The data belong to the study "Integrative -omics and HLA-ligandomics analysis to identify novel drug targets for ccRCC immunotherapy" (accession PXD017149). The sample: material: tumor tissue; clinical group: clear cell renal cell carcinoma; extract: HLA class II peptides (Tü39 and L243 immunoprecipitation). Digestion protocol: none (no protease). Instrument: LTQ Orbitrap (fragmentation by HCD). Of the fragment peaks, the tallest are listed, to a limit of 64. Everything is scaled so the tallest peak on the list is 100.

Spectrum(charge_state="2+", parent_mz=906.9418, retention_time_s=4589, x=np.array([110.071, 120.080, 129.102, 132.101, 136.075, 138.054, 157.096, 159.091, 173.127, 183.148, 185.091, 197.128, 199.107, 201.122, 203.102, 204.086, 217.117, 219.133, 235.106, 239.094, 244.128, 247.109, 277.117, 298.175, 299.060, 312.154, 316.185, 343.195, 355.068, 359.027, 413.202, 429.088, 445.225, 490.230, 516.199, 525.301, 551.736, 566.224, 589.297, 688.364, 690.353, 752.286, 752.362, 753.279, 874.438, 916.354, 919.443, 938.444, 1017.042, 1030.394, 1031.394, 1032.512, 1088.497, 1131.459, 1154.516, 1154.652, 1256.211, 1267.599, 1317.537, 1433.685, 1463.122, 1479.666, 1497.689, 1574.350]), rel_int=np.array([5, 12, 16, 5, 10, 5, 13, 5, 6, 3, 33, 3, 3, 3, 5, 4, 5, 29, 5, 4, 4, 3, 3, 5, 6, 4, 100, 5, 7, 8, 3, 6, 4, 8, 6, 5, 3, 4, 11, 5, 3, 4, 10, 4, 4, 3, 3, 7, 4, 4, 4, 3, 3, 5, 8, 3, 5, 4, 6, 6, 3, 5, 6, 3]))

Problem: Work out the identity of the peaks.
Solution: 132.101 -> y1, 136.075 -> immonium Y, 157.096 -> internal PS-CO, 159.091 -> immonium W, 185.091 -> internal PS, 201.122 -> y2-H2O, 219.133 -> y2, 244.128 -> internal DK, 247.109 -> internal M[+15.9949]V, 298.175 -> y3-H2O, 316.185 -> y3, 343.195 -> b3, 445.225 -> y4, 490.230 -> b4, 525.301 -> b5-CH4SO, 566.224 -> internal YWTD, 589.297 -> b5, 688.364 -> b6-CH4SO, 752.362 -> b6, 874.438 -> b7-CH4SO, 938.444 -> b7, 1154.516 -> b9, 1267.599 -> b10, 1433.685 -> b12-CH4SO, 1479.666 -> b12-H2O, 1497.689 -> b12

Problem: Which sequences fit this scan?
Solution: VDKM[+15.9949]VYWTDITEPSI
How sure: 99%

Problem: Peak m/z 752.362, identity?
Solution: Ion: b6. m/z: 752.362. Corresponds to the first 6 residues (VDKMVY), charge 1+.

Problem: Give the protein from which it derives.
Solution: Nidogen-1 (NID1, P14543), residues 988 to 1002.